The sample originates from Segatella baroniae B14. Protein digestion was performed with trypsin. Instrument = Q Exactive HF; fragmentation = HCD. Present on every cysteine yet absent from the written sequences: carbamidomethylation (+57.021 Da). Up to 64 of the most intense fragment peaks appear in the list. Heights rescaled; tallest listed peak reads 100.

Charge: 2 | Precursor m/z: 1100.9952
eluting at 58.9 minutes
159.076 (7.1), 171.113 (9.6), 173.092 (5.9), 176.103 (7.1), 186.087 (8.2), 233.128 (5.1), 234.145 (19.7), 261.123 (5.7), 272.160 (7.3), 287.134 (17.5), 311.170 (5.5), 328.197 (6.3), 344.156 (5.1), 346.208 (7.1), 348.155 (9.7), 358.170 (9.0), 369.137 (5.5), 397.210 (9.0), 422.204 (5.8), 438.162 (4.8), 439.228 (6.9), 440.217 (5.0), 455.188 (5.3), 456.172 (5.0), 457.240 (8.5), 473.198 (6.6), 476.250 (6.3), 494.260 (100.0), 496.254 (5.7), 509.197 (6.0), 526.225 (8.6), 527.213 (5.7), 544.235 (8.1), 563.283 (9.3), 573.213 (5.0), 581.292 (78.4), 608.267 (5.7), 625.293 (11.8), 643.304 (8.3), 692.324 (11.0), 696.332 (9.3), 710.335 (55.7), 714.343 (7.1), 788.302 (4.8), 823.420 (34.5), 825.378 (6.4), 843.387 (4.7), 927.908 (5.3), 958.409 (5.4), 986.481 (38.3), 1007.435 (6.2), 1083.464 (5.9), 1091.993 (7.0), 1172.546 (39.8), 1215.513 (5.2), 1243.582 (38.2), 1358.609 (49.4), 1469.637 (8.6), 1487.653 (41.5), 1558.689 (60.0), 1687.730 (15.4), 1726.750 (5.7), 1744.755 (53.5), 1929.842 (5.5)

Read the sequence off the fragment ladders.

The precursor's neutral mass is 2199.976 Da, given m/z 1100.9952 and charge 2+.

The y ladder begins at 19.018 (water plus a proton) and is read from the C-terminus:
y2 234.145: +215.127 = a gap, perhaps K + S
y3 397.210: +163.065 = Y
y4 494.260: +97.050 = P
y5 581.292: +87.032 = S
y6 710.335: +129.043 = E
y7 823.420: +113.085 = L/I
y8 986.481: +163.061 = Y
y(n) 1172.546: +186.065 = a gap, perhaps W, or A + D, or E + G
y(n) 1243.582: +71.036 = A
y(n) 1358.609: +115.027 = D
y(n) 1487.653: +129.044 = E
y(n) 1558.689: +71.036 = A
y(n) 1687.730: +129.041 = E
y(n) 1744.755: +57.025 = G
y(n) 1929.842: +185.087 = a gap, perhaps A + N, or G + Q
Last y -> MH+ (whole peptide): 271.14 = a gap, perhaps D + R

The b series goes from the N-terminus, and its starting value is a proton (1.007):
b2 171.113: +170.106 = a gap, perhaps A + V, or G + L/I
b3 272.160: +101.047 = T
b5 457.240: +185.080 = a gap, perhaps A + N, or G + Q
b(n) 643.304: +186.064 = a gap, perhaps W, or A + D, or E + G
b(n) 714.343: +71.039 = A
b(n) 843.387: +129.044 = E
b(n) 958.409: +115.022 = D
b(n) 1215.513: +257.104 = a gap, perhaps A + W, or E + Q

Result: [170.106]T[185.080]GEAEDA[186.065]YLESPY[215.127], incomplete where a mass is shown. I and L are not distinguished.

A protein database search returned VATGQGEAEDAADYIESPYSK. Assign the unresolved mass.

170.106: VA, 170.106 by calculation
185.080: GQ, 185.080 by calculation
186.065: AD, 186.064 by calculation
215.127: SK, 215.127 by calculation
Calculated mass 2199.981 Da; observed 2199.976 Da.

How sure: confident
Labelled peaks:
* 159.076 = int. TG
* 171.113 = b2
* 173.092 = int. AT
* 186.087 = int. GQ
* 233.128 = int. PY-CO
* 234.145 = y2
* 261.123 = int. PY
* 272.160 = b3
* 287.134 = int. TGQ
* 311.170 = b4-H2O
* 344.156 = int. TGQG
* 348.155 = int. SPY
* 358.170 = int. ATGQ
* 397.210 = y3
* 439.228 = b5-H2O
* 440.217 = b5-NH3
* 457.240 = b5
* 476.250 = y4-H2O
* 494.260 = y4
* 496.254 = b6-H2O
* 563.283 = y5-H2O
* 581.292 = y5
* 625.293 = b7-H2O
* 643.304 = b7
* 692.324 = y6-H2O
* 696.332 = b8-H2O
* 710.335 = y6
* 714.343 = b8
* 823.420 = y7
* 825.378 = b9-H2O
* 843.387 = b9
* 927.908 = y17-H2O^2+
* 958.409 = b10
* 986.481 = y8
* 1007.435 = y19-NH3^2+
* 1083.464 = b12-NH3
* 1091.993 = precursor-H2O^2+
* 1172.546 = y10
* 1215.513 = b13
* 1243.582 = y11
* 1358.609 = y12
* 1469.637 = y13-H2O
* 1487.653 = y13
* 1558.689 = y14
* 1687.730 = y15
* 1726.750 = y16-H2O
* 1744.755 = y16
* 1929.842 = y18